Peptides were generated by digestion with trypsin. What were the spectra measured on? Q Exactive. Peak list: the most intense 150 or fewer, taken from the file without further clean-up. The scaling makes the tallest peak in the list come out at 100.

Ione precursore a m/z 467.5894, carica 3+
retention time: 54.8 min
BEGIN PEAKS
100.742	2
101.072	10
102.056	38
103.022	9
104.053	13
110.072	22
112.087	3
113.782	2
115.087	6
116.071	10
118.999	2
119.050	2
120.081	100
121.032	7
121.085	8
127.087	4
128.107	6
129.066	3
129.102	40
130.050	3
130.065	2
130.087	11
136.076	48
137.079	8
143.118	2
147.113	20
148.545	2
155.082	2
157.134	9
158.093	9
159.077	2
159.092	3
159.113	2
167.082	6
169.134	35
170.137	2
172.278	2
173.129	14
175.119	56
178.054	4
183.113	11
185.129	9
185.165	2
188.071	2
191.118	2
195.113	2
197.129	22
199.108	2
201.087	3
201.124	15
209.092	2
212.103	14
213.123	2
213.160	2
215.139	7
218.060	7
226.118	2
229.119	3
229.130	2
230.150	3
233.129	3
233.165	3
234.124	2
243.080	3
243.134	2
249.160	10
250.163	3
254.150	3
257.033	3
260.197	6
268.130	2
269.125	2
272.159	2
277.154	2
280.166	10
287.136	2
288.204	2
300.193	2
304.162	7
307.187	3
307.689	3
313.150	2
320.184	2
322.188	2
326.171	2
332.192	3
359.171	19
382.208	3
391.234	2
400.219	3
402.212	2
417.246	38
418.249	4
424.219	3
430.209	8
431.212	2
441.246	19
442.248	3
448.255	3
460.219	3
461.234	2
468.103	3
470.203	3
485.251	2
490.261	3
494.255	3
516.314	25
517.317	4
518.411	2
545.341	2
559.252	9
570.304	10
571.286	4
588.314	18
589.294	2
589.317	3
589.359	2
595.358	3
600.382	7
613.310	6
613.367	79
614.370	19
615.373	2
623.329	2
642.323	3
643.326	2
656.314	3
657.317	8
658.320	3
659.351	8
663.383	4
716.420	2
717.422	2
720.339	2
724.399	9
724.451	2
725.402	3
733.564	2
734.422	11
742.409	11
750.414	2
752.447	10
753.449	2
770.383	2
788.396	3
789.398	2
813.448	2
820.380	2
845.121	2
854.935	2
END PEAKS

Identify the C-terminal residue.
Arginine, written R.

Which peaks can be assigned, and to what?
175.12 → y1 +R
304.16 → y2 +E
417.25 → y3 +L
516.31 → y4 +V
613.37 → y5 +P
307.19 → y5^2+
742.41 → y6 +E
813.45 → y7 +A
230.15 → b2 +KT
441.25 → b4 +PN
588.31 → b5 +F
659.35 → b6 +A
788.40 → b7 +E
158.09 → y1-17
287.14 → y2-17
400.22 → y3-17
595.36 → y5-18
724.40 → y6-18
213.12 → b2-17
424.22 → b4-17
570.30 → b5-18
571.29 → b5-17
642.32 → b6-17
770.38 → b7-18
169.13 → internal-PV-28
185.17 → internal-VL-28
197.13 → internal-PV
199.11 → internal-TP
201.09 → internal-AE
212.10 → internal-PN
213.16 → internal-VL
215.14 → internal-LE-28
243.13 → internal-LE
313.15 → internal-TPN
326.17 → internal-EPV
359.17 → internal-PNF
430.21 → internal-PNFA
460.22 → internal-TPNF
559.25 → internal-PNFAE
102.06 → imm E
112.09 → imm R-17
120.08 → imm F
121.09 → imm F iso1
170.14 → internal-PV-28 iso1
307.69 → y5^2+ iso1
418.25 → y3 iso1
431.21 → internal-PNFA iso1
442.25 → b4 iso1
517.32 → y4 iso1
589.32 → b5 iso1
614.37 → y5 iso1
615.37 → y5 iso2
643.33 → b6-17 iso1
725.40 → y6-18 iso1
789.40 → b7 iso1

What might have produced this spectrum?
  KTPNFAEPVLER (99%)

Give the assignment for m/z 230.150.
That's b2 at m/z 230.150, in other words the first 2 residues (KT), charge 1+.